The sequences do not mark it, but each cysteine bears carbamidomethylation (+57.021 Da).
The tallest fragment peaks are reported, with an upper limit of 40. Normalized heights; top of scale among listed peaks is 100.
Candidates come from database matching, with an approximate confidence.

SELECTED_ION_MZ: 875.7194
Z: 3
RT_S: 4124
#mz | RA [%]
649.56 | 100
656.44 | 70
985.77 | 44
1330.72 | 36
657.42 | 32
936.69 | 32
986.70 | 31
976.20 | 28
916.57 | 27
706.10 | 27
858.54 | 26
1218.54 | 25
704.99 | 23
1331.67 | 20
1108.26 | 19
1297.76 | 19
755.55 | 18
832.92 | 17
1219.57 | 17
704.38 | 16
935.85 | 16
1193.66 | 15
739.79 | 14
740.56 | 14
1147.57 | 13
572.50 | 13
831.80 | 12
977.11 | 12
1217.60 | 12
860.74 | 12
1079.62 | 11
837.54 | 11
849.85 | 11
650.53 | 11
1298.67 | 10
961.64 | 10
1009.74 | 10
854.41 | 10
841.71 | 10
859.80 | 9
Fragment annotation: 656.44: y_6, 755.55: y_7, 704.38: y_12++, 1218.54: b_11, 854.41: b_15++, 935.85: b_16++, 985.77: b_17++, 649.56: b_12-H2O++, 739.79: y_13++ or b_13++, 1147.57: b_10 or y_10, 657.42: y_6 iso1, 1219.57: b_11 iso1
Best hit: YADIESSSYMAPYDNYVPSAPER (confidence 60%)
Precursor neutral mass: 2624.136 Da

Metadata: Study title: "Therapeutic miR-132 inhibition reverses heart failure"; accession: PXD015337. The sample derives from Rattus norvegicus. Sample conditions: material: neonatal rat cardiomyocytes, membrane protein fraction. Digested with trypsin. Note that the instrument was Orbitrap Fusion Lumos. Fragments were measured at unit resolution, so match them within 0.5 m/z.